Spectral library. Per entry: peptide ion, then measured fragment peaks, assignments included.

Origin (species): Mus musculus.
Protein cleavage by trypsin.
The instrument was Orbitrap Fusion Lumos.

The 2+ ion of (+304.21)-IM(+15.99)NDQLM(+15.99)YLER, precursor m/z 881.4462
136.075	5	imm Y
175.119	19	y1
230.170	7	?
232.177	2	?
233.180	6	?
287.135	3	y2-17
304.161	3	y2
305.214	14	whole tag
358.172	20	?
390.304	37	a1
400.220	3	y3-17
417.245	3	y3
418.298	25	b1
441.173	2	?
501.335	4	b2-64
561.367	3	?
563.283	3	y4-17
565.334	3	b2
578.294	5	?
580.308	7	y4
615.379	3	b3-64
663.346	5	y5-64
730.406	14	b4-64
776.427	3	y6-64
794.403	6	b4
830.451	2	?
858.464	8	b5-64
886.477	2	?
894.446	4	?
904.487	35	y7-64
922.461	7	b5
943.551	2	?
968.486	7	y7
971.548	6	b6-64
1019.515	4	y8-64
1035.545	6	b6
1054.583	4	?
1118.582	4	b7-64
1130.548	3	?
1133.556	7	y9-64
1145.556	2	?
1163.636	3	?
1194.543	3	?
1216.594	20	?
1280.591	6	y10-64
1329.679	3	?
1401.709	4	?
1455.726	5	?
1472.749	22	?
1473.749	56	?
1501.741	3	?
1519.737	3	?
1522.732	5	?
1536.746	6	?
1537.746	18	?
1562.849	5	?
1577.825	3	?
1591.851	2	?
1601.750	2	?
1616.862	4	?
1626.846	3	?
1633.885	100	?
1679.866	3	?
1697.883	43	?
Probability correct: 0.99

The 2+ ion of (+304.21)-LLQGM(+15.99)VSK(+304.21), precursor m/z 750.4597
230.170	18	?
232.177	4	?
248.194	2	?
276.216	3	?
304.231	2	?
305.214	22	whole tag
348.257	4	?
376.288	4	?
388.288	5	?
390.304	19	a1
418.299	57	b1
451.320	24	y1
491.294	2	?
503.388	4	a2
506.326	4	?
531.382	30	b2
538.352	27	y2
546.321	3	?
548.411	2	?
576.343	2	?
604.378	2	?
614.382	2	?
631.447	5	a3
635.405	2	?
637.421	13	y3
659.441	24	b3
716.463	11	b4
720.457	8	y4-64
771.504	2	?
777.479	26	y5-64
784.458	2	y4
799.500	12	b5-64
841.477	8	y5
844.558	13	?
863.499	9	b5
870.574	2	?
887.526	2	?
888.513	7	?
898.568	10	b6-64
905.537	12	y6-64
952.510	2	y6-17
962.565	5	b6
969.536	4	y6
985.600	6	b7-64
1003.611	3	?
1018.620	19	y7-64
1046.616	2	?
1049.605	3	b7
1067.603	2	?
1082.618	6	y7
1131.706	4	?
1195.708	2	?
1203.740	2	?
1206.748	5	?
1257.755	3	?
1274.777	16	?
1275.777	36	?
1338.776	4	?
1339.774	9	?
1365.837	4	?
1393.858	5	?
1418.895	4	?
1435.912	100	?
1484.887	4	?
Probability correct: 0.99